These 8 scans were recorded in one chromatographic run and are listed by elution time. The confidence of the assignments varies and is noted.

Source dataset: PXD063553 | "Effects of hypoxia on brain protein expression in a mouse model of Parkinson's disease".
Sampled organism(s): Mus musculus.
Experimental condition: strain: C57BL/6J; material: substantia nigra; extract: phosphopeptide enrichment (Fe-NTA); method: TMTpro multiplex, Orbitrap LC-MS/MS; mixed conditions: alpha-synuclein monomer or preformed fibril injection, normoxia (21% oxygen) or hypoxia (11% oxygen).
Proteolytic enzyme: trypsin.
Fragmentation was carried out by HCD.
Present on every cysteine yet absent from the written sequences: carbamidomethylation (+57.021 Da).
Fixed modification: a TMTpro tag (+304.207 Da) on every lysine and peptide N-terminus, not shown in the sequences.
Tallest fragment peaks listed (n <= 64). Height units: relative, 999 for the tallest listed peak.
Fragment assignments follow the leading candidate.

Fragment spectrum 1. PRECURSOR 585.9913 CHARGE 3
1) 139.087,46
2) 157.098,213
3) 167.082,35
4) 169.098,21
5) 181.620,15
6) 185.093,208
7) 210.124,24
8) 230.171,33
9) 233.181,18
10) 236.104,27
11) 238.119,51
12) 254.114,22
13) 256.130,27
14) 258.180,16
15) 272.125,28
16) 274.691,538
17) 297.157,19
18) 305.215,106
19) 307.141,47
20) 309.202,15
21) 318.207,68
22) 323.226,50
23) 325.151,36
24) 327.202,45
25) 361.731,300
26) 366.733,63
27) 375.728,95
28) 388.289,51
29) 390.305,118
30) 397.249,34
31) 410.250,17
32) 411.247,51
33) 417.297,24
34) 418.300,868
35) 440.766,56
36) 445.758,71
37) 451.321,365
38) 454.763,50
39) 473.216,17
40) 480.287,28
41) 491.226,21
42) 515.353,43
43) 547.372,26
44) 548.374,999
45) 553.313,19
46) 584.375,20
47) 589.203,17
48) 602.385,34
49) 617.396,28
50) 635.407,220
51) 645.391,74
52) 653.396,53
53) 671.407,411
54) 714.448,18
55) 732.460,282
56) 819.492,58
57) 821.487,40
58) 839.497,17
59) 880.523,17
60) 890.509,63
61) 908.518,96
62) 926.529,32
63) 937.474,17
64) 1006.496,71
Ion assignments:
y(2) 548.374
b(1) 418.300
y(2) 2+ 274.691
b(4)-H3PO4 671.407
y(1) 451.321
y(4) 732.460
y(3) 635.407
int PS-CO 157.098
int PS 185.093
a(1) 390.305
whole tag 305.215
b(7)-H2O 1006.496
y(3) 2+ 318.207
y(4) 2+ 366.733
y(5) 819.492
int PAS-H2O 238.119
b(2) 515.353
int PS-H2O 167.082
b(3) 602.385
b(7)-H3PO4 926.529
y(3)-H2O 617.396
int SPS 272.125
int PAS 256.130
int SPS-H2O 254.114
int PA 169.098
b(3)-H2O 584.375
y(4)-H2O 714.448
y(5) 2+ 410.250
b(6)-H3PO4 839.497
b(6) 937.474
y(3)-H2O 2+ 309.202
Peptide call: LPSS[+79.9663]PASPSPK
Match probability: 98%
Mods: phosphorylation on S4 | Mass error: +3.2 ppm | Backbone bonds with an ion: 8 of 10 | Protein's organism: Mus musculus

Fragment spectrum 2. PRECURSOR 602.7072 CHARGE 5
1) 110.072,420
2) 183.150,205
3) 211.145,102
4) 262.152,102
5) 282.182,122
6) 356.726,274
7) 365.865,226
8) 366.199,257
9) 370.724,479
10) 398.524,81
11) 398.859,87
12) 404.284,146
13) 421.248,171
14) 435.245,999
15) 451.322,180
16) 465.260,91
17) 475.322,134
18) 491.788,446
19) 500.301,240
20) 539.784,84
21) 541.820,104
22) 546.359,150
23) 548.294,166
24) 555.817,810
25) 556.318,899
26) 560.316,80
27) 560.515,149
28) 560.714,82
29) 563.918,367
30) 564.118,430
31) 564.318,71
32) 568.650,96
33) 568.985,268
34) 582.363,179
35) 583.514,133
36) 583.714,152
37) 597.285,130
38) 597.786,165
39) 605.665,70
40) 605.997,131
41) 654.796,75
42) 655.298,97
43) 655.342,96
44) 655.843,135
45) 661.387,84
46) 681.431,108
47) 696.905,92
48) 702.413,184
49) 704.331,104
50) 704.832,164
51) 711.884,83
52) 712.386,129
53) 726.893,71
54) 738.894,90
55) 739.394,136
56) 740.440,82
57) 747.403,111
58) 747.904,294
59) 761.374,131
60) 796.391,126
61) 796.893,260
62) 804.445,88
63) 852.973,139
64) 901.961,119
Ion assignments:
b(6) 2+ 435.245
b(8) 2+ M+1 556.318
b(8) 2+ 555.817
b(5) 2+ 370.724
b(7) 2+ 491.788
imm H 110.072
y(14) 3+ 563.918
y(10)-H3PO4 2+ M+1 597.786
y(12)-H3PO4 2+ M+1 704.832
b(3) 546.359
b(1) 404.284
b(2) 475.322
y(10)-H3PO4 2+ 597.285
y(14)-H3PO4 2+ 796.391
int PLA 282.182
y(12)-H3PO4 2+ 704.331
y(2) 262.152
y(11)-H3PO4 2+ M+1 655.298
b(5) 740.440
y(11)-H3PO4 2+ 654.796
Peptide call: VAAGHELQPLAIVDQRPSS[+79.9663]RAS[+79.9663]SR
Match probability: 35%
Close rivals: VAAGHELQPLAIVDQRPS[+79.9663]SRAS[+79.9663]SR (confidence 30%); VAAGHELQPLAIVDQRPS[+79.9663]S[+79.9663]RASSR (confidence 20%); VAAGHELQPLAIVDQRPSSRAS[+79.9663]S[+79.9663]R (confidence 5%)
Positional isomers that this scan does not fully resolve.
Protein's organism: Mus musculus

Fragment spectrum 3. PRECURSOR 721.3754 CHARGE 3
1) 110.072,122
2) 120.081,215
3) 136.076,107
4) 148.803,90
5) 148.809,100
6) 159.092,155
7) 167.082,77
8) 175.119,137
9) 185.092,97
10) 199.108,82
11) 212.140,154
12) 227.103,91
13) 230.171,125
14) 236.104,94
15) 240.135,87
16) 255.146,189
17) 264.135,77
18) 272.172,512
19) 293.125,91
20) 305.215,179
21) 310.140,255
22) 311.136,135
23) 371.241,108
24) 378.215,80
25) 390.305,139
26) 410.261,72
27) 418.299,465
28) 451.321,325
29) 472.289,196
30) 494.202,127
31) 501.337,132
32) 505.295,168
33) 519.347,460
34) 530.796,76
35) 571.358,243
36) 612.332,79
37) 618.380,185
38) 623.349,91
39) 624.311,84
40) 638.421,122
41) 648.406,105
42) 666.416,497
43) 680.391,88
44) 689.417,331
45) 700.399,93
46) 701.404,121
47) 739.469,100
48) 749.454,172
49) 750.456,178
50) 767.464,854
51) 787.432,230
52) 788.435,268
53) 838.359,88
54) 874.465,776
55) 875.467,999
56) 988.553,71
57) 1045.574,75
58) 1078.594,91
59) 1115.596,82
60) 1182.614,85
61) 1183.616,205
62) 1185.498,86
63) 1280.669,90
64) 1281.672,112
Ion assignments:
b(4) 767.464
y(8) 874.465
y(2) 272.172
b(3) 666.416
b(1) 418.299
b(2) 519.347
y(5) 571.358
y(7) 787.432
imm F 120.081
y(4) 472.289
y(2)-NH3 255.146
whole tag 305.215
b(4)-H2O 749.454
a(1) 390.305
y(1) 175.119
b(2)-H2O 501.337
a(3) 638.421
y(3) 371.241
b(3)-H2O 648.406
a(4) 739.469
int PS 185.092
y(6) 700.399
int TP 199.108
int PS-H2O 167.082
Peptide call: ITFTPSS[+79.9663]GISSEVTVPR
Match probability: 55%
Close rivals: ITFTPS[+79.9663]SGISSEVTVPR (confidence 40%)
Positional isomers that this scan does not fully resolve.
Protein's organism: Mus musculus

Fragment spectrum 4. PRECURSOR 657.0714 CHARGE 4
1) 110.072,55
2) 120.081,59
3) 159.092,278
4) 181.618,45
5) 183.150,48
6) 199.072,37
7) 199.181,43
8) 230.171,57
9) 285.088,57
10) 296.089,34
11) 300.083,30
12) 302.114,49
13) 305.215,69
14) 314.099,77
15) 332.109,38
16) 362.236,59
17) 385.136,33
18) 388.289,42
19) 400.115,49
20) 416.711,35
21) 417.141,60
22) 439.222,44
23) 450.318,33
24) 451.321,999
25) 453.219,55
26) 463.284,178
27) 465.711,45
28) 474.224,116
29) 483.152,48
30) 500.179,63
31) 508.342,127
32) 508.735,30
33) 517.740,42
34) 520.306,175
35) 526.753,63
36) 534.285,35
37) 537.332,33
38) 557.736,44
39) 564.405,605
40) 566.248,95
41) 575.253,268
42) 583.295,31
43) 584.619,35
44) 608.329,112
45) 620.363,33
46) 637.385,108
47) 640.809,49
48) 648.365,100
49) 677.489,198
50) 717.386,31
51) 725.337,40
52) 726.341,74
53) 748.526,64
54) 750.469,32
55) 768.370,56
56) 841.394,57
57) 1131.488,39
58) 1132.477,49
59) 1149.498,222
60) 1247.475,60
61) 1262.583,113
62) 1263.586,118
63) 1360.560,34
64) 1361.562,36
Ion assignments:
y(1) 451.321
y(2) 564.405
imm W 159.092
b(9)-H3PO4 1149.498
y(3) 677.489
b(2) 463.284
b(3) 520.306
b(10)-H3PO4 M+1 1263.586
b(10)-H3PO4 1262.583
b(4) 648.365
int DDT-H2O 314.099
whole tag 305.215
y(4) 748.526
int WDD 417.141
b(9) 1247.475
b(1) 362.236
int WD 302.114
int DDT 332.109
b(10) M+1 1361.562
b(10) 1360.560
b(5)-H3PO4 717.386
Peptide call: GTGQS[+79.9663]DDSDIWDDTALIK
Match probability: 98%
Mods: phosphorylation on S5 | Mass error: +2.3 ppm | Backbone bonds with an ion: 10 of 17 | Protein's organism: Mus musculus

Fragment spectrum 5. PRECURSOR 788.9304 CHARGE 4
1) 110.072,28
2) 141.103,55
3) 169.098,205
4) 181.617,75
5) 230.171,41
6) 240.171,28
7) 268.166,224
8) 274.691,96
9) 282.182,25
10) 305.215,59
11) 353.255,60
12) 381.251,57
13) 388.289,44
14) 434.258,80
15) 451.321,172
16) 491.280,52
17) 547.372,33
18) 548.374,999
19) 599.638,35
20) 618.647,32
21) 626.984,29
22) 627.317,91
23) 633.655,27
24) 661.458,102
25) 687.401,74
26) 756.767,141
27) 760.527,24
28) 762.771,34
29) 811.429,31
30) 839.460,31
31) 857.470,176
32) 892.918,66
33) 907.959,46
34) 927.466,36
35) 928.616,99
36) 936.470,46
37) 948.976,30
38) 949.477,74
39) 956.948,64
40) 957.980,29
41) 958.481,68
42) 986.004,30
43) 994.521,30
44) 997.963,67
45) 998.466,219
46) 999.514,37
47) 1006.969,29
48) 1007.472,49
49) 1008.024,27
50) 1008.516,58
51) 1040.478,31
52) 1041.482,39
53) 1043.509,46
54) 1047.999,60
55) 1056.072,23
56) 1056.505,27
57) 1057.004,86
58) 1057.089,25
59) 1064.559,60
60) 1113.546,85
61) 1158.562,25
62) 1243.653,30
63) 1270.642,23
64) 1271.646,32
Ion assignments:
y(2) 548.374
int PAV 268.166
b(15)-NH3 2+ 998.466
int PA 169.098
b(6)-H3PO4 857.470
y(1) 451.321
y(3) 661.458
y(6) 928.616
y(2) 2+ 274.691
b(1) 434.258
b(4) 687.401
b(15)-H2O 2+ 997.963
b(16)-NH3 2+ 1047.999
whole tag 305.215
int VIPA 381.251
int PA-CO 141.103
b(2) 491.280
b(15) 2+ M+1 1007.472
b(15) 2+ 1006.969
b(15)-H3PO4 2+ 957.980
b(16) 2+ 1056.505
int IPA 282.182
y(4) 760.527
Peptide call: EGPVTS[+79.9663]PPFRDSEQTVIPAVIPK
Match probability: 80%
Close rivals: EGPVTSPPFRDS[+79.9663]EQTVIPAVIPK (confidence 10%); EGPVT[+79.9663]SPPFRDSEQTVIPAVIPK (confidence 5%)
Positional isomers that this scan does not fully resolve.
Protein's organism: Mus musculus

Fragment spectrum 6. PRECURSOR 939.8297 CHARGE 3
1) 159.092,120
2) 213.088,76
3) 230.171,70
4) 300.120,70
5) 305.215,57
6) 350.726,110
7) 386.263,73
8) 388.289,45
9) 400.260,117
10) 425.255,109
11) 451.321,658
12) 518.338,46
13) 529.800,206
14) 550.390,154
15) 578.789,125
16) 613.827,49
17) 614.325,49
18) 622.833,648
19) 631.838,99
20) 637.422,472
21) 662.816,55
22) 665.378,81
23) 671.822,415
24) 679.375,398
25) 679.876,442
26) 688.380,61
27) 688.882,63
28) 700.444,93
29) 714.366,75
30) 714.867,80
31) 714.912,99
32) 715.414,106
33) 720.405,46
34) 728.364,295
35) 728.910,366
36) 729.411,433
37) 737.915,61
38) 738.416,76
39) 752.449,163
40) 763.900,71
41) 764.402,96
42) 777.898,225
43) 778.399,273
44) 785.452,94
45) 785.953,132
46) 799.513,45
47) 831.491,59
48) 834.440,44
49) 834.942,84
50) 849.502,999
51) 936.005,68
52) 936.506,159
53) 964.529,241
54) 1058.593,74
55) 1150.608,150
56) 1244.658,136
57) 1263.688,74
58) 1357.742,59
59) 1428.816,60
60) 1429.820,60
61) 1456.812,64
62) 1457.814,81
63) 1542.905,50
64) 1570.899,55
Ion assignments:
y(5) 849.502
y(1) 451.321
b(10)-H3PO4 2+ 622.833
y(3) 637.422
b(11)-H3PO4 2+ M+1 679.876
b(12)-H3PO4 2+ M+1 729.411
b(10) 2+ 671.822
b(11)-H3PO4 2+ 679.375
b(12)-H3PO4 2+ 728.910
b(11) 2+ 728.364
b(12) 2+ M+1 778.399
y(6) 964.529
b(12) 2+ 777.898
b(8)-H3PO4 2+ 529.800
y(4) 752.449
b(6)-H2O 936.506
y(2) 550.390
y(7) 1150.608
b(10)-H3PO4 1244.658
b(13)-H3PO4 2+ M+1 785.953
b(8) 2+ 578.789
imm W 159.092
b(5)-H3PO4 2+ 400.260
b(4)-H3PO4 2+ 350.726
y(5) 2+ 425.255
b(13)-H3PO4 2+ 785.452
b(4)-H3PO4 700.444
b(13) 2+ M+1 834.942
b(12)-H3PO4 M+1 1457.814
int DP 213.088
b(8)-H3PO4 1058.593
y(8) 1263.688
int PDS 300.120
b(15)-H3PO4 2+ 936.005
b(12)-H3PO4 1456.812
y(5)-H2O 831.491
b(11)-H3PO4 1357.742
whole tag 305.215
b(10)-H2O 2+ 662.816
b(2) 518.338
b(5)-H3PO4 799.513
b(13) 2+ 834.440
Peptide call: GRIS[+79.9663]VGSDADLVIWDPDSVK
Match probability: 99%
Mods: phosphorylation on S4 | Mass error: +2.3 ppm | Backbone bonds with an ion: 12 of 19 | Protein's organism: Mus musculus

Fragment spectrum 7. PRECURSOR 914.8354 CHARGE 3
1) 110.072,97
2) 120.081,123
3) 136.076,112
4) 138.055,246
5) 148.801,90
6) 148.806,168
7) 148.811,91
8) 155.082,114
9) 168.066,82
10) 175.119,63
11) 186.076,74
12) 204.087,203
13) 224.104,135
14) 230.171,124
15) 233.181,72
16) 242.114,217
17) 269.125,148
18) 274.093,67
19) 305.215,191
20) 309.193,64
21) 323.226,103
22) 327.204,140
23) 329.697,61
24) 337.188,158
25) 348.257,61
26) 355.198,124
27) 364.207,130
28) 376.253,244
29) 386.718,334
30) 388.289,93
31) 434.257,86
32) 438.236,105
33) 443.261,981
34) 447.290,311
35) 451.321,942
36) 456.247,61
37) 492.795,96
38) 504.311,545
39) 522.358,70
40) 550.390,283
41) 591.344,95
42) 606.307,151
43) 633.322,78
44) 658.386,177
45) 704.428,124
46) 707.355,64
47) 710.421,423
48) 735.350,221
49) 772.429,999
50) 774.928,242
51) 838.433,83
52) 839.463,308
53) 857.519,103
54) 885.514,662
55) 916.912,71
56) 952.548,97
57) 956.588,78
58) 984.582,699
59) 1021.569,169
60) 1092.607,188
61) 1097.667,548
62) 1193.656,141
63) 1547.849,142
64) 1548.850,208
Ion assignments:
b(6) 772.429
y(1) 451.321
b(8) 984.582
b(7) 885.514
b(9) 1097.667
b(3) 504.311
y(3) 710.421
b(2) 447.290
y(4) 839.463
y(2) 550.390
b(1) 376.253
int PGS 242.114
y(12)-H3PO4 M+1 1548.850
whole tag 305.215
y(7)-H3PO4 1092.607
b(5) 658.386
y(6)-H3PO4 1021.569
int PGN 269.125
y(12)-H3PO4 1547.849
y(8)-H3PO4 1193.656
int NLV 327.204
int PGS-H2O 224.104
int LPGS 355.198
int GP 155.082
a(7) 857.519
y(5) 952.548
a(8) 956.588
int PGSLT 456.247
a(1) 348.257
Peptide call: AAGPGNLVLPGSLTAS[+79.9663]LECVK
Match probability: 99%
Mods: phosphorylation on S16 | Mass error: +5.8 ppm | Backbone bonds with an ion: 13 of 20 | Protein's organism: Mus musculus

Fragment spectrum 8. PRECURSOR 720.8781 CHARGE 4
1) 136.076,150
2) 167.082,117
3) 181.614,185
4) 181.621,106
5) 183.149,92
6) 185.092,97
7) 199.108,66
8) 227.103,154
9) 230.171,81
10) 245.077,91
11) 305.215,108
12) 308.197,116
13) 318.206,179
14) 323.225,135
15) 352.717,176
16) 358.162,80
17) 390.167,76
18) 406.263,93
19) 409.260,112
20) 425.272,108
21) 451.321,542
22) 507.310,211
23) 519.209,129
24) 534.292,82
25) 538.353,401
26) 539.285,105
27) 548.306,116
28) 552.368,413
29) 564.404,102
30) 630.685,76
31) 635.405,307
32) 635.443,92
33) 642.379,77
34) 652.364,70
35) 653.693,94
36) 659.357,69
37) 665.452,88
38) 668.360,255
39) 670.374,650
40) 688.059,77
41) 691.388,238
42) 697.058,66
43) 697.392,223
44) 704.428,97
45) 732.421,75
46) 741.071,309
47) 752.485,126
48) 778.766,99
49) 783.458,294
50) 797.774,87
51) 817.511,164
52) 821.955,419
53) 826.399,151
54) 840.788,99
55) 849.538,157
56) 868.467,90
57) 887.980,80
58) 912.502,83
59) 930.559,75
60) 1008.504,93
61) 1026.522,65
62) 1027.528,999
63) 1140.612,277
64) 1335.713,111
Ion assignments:
b(6) 1027.528
b(3) 670.374
y(1) 451.321
y(12)-H3PO4 2+ 821.955
y(2) 538.353
y(3) 635.405
b(4) 783.458
b(7) 1140.612
y(9)-H3PO4 2+ 668.360
b(2) 507.310
y(3) 2+ 318.206
y(4)-H3PO4 2+ 352.717
y(5)-H3PO4 817.511
int PE 227.103
imm Y 136.076
int PEYE 519.209
int PS-H2O 167.082
int LPP 308.197
y(5)-H3PO4 2+ 409.260
y(9)-H3PO4 1335.713
whole tag 305.215
y(4)-H3PO4 704.428
int PS 185.092
b(1) 406.263
int ED 245.077
b(5) 912.502
int PPLPE 534.292
int LED 358.162
a(3) 642.379
int PEY 390.167
b(3)-H2O 652.364
int PE-CO 199.108
y(6)-H2O 1026.522
Peptide call: TTYLEDLPPLPEYELS[+79.9663]PSK
Match probability: 99%
Mods: phosphorylation on S16 | Mass error: +3.1 ppm | Backbone bonds with an ion: 10 of 18 | Protein's organism: Mus musculus